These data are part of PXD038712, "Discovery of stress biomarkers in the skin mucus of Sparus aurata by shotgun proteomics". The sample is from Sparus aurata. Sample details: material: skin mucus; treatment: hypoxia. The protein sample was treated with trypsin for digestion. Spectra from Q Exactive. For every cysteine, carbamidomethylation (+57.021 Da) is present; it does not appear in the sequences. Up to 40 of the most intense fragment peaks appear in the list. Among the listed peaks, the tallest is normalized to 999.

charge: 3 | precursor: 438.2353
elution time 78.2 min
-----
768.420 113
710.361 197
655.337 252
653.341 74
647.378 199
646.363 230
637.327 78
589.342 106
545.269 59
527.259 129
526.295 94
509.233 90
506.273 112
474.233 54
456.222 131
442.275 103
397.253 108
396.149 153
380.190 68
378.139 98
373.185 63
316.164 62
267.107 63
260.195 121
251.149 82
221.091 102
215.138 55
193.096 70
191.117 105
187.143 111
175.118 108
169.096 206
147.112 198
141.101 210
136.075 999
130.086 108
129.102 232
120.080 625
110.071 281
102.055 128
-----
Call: PAFGTALEEHLK (high, 99%)
Mass error: +1.3 ppm
Backbone bonds with an ion: 10 of 11
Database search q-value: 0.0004
Protein's organism: Sparus aurata
Neutral mass: 1311.684 Da
Assignments: 102.055 imm. E, 110.071 imm. H, 120.080 imm. F, 129.102 y1-H2O, 130.086 y1-NH3, 141.101 a2, 147.112 y1, 169.096 b2, 251.149 internal HL, 260.195 y2, 267.107 internal EH, 316.164 b3, 373.185 b4, 378.139 internal EEH-H2O, 380.190 internal EHL, 396.149 internal EEH, 397.253 y3, 456.222 b5-H2O, 474.233 b5, 509.233 internal LEEH, 526.295 y4, 545.269 b6, 637.327 y5-H2O, 655.337 y5, 768.420 y6